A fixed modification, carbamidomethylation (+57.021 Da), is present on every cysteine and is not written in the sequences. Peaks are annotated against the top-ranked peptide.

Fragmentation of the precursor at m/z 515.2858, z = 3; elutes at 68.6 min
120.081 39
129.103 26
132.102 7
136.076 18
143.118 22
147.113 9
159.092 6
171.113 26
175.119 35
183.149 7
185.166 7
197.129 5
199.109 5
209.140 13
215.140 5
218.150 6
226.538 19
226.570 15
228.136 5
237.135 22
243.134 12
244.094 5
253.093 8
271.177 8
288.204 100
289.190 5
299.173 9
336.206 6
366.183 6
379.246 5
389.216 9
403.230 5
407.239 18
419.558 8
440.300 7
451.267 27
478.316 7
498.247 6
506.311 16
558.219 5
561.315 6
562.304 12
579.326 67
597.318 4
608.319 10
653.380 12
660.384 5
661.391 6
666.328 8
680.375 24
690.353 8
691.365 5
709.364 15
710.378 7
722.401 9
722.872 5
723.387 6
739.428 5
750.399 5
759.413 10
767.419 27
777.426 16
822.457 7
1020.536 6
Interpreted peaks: 120.081 imm. F; 136.076 imm. Y; 143.118 a2; 171.113 b2; 175.119 y1; 199.109 int PT; 209.140 int VH-CO; 237.135 int VH; 271.177 y2-NH3; 288.204 y2; 336.206 int VHV; 379.246 a4; 389.216 y6++; 407.239 b4; 451.267 y3; 478.316 a5; 498.247 int HVFN; 506.311 b5; 561.315 y4-H2O; 562.304 y4-NH3; 579.326 y4; 653.380 b6; 680.375 y5; 739.428 a7; 750.399 b7-NH3; 759.413 y6-H2O; 767.419 b7; 777.426 y6; 1020.536 y8-H2O
Top hit: GLVHVFNPTQYIR [0.99]
Elemental formula: C72H110N20O18 | Precursor mass error: +3.2 ppm | Cleavages seen: 10 of 12 | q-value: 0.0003 | From protein: Yip1 domain-containing protein (Ferpe_0444, H9UAP1) | Organism: Fervidobacterium pennivorans | Neutral mass: 1542.836 Da

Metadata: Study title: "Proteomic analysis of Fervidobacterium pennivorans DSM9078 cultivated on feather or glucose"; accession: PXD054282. Species of origin: Fervidobacterium pennivorans DSM 9078. Experimental condition: strain: DSM 9078; genome: CP003260. enzyme=trypsin. Measurements were performed with Orbitrap Exploris 480 as the instrument.